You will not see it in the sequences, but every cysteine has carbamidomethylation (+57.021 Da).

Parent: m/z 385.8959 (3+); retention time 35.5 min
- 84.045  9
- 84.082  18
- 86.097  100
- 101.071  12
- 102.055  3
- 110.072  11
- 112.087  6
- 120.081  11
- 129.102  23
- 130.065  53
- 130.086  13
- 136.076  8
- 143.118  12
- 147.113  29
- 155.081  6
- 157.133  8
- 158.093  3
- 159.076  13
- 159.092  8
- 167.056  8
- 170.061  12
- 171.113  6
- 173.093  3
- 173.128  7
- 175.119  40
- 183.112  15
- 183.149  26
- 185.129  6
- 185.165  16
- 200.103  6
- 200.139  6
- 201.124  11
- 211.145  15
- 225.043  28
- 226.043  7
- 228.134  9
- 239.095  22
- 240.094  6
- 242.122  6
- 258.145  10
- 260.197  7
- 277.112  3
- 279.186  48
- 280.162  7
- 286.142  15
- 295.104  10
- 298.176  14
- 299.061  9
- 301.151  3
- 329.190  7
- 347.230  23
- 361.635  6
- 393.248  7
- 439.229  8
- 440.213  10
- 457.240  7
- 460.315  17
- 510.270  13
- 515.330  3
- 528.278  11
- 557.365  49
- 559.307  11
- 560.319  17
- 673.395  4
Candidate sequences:
  QVTAGAAPLSLK - secure, 99%
PTMs: none
Precursor mass error: -0.0 ppm
Share of listed intensity explained: 47%
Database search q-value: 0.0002
Order not shown by the fragments: Q1-V2, T3-G5
Identified fragments: imm(L/I) = 86.10, y5 = 557.37, y5(2+) = 279.19, y1 = 147.11, y3 = 347.23, y1-H2O = 129.10, imm(K-NH3) = 84.08, y4 = 460.32, int PLS = 298.18, y1-NH3 = 130.09, b6-H2O = 510.27, a1 = 101.07, b6 = 528.28, b5-NH3 = 440.21, b2 = 228.13, imm(Q-NH3) = 84.05, b5-H2O = 439.23, b5 = 457.24, y2 = 260.20, a2 = 200.14, int AGA = 200.10, int TAGA = 301.15

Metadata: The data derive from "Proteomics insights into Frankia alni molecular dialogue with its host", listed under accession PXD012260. The sample material stems from Frankia alni ACN14a. Proteins briefly run into SDS-PAGE, excised as a single band, trypsin-digested; peptides analysed by nanoLC-MS/MS on a Q Exactive HF. Sample conditions: strain: ACN14a. Peptides were generated by digestion with trypsin.